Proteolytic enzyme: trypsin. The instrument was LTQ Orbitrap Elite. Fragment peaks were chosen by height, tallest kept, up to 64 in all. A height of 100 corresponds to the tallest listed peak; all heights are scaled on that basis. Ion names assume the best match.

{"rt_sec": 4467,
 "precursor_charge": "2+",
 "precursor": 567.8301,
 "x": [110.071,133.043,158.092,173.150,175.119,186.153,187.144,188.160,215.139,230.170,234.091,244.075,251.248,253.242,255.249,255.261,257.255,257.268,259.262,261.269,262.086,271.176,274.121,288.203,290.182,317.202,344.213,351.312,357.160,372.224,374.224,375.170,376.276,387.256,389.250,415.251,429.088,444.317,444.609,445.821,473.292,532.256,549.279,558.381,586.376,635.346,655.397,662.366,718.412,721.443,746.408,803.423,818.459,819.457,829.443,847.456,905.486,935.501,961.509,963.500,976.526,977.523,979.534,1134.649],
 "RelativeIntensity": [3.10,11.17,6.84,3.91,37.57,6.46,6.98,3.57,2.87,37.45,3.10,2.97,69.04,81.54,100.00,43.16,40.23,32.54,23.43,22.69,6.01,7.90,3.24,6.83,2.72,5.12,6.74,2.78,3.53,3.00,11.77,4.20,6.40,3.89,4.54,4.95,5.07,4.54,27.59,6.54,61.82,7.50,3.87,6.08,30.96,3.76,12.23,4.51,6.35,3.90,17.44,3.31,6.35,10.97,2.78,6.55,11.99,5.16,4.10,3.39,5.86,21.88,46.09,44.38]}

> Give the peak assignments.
[(175.119, "y1+"), (288.203, "y2+"), (389.250, "y3+"), (549.279, "y4+"), (662.366, "y5+"), (818.459, "y7+"), (317.202, "b1+"), (374.224, "b2+"), (473.292, "b3+"), (586.376, "b4+"), (746.408, "b5+"), (847.456, "b6+"), (158.092, "y1-NH3+"), (271.176, "y2-NH3+"), (372.224, "y3-NH3+"), (532.256, "y4-NH3+"), (829.443, "b6-H2O+"), (558.381, "a4+"), (718.412, "a5+"), (819.457, "a6+"), (1134.649, "precursor+"), (357.160, "internal IC[+57.0215]T-H2O"), (375.170, "internal IC[+57.0215]T"), (133.043, "immonium C(cam)"), (230.170, "tag ion")]

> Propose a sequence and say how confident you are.
[+229.1629]-SGVIC[+57.0215]TIR
Probability: 99%
Next best: none

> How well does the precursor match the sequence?
Against the calculated m/z of 567.8288, the error is +2.4 ppm.

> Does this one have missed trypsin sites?
None present.

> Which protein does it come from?
Cholesterol 24-hydroxylase (A0A3Q2E3A8), residues 494 to 501 (not unique: other genes encoding it, 1).

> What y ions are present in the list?
y1, y2, y3, y4, y5 and y7.